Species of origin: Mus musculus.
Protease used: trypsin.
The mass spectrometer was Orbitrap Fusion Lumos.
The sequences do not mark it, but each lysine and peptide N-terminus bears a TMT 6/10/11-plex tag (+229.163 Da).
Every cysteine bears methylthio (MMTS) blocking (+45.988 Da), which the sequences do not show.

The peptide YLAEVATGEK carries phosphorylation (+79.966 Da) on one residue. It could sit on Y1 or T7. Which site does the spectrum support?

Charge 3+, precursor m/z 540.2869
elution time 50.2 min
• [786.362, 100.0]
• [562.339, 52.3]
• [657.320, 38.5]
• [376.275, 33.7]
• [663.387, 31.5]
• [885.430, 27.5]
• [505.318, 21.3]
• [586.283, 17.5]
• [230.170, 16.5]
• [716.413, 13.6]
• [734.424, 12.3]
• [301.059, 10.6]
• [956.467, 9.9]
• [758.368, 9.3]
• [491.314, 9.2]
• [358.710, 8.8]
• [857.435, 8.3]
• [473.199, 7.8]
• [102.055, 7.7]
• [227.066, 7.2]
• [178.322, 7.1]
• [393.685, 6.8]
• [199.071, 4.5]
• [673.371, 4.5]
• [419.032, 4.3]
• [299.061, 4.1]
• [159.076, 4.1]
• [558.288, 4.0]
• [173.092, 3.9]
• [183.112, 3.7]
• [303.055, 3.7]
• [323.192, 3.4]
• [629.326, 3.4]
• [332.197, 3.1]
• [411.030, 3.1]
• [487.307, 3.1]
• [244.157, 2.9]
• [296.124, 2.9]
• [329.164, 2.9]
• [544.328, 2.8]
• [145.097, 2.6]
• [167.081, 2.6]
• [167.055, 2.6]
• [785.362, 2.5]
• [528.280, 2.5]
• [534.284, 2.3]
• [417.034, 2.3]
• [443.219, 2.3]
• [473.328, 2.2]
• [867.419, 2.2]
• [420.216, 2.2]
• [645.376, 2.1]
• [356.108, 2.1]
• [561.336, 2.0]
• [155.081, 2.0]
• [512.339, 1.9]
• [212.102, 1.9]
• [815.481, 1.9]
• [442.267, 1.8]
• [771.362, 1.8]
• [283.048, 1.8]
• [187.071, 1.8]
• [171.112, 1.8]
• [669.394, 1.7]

The assignment to Y1 agrees with b3 at 657.320, y4 at 663.387 and b4 at 786.362, while the assignment to T7 does not. Site = Y1; peptide = Y[+79.9663]LAEVATGEK.

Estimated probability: 0.99
Fragment ions:
| m/z | ion |
|---|---|
| 102.055 | imm E |
| 145.097 | int AT-CO |
| 155.081 | int AT-H2O |
| 159.076 | int TG |
| 171.112 | int VA |
| 173.092 | int AT |
| 187.071 | int GE |
| 230.170 | tag ion |
| 244.157 | y2-H2O++ |
| 323.192 | y4-H2O++ |
| 332.197 | y4++ |
| 358.710 | y5-H2O++ |
| 376.275 | y1 |
| 473.199 | b1 |
| 487.307 | y2-H2O |
| 505.318 | y2 |
| 534.284 | parent-H2O+++ |
| 544.328 | y3-H2O |
| 558.288 | a2 |
| 562.339 | y3 |
| 586.283 | b2 |
| 629.326 | a3 |
| 645.376 | y4-H2O |
| 657.320 | b3 |
| 663.387 | y4 |
| 716.413 | y5-H2O |
| 734.424 | y5 |
| 758.368 | a4 |
| 786.362 | b4 |
| 815.481 | y6-H2O |
| 857.435 | a5 |
| 867.419 | b5-H2O |
| 885.430 | b5 |
| 956.467 | b6 |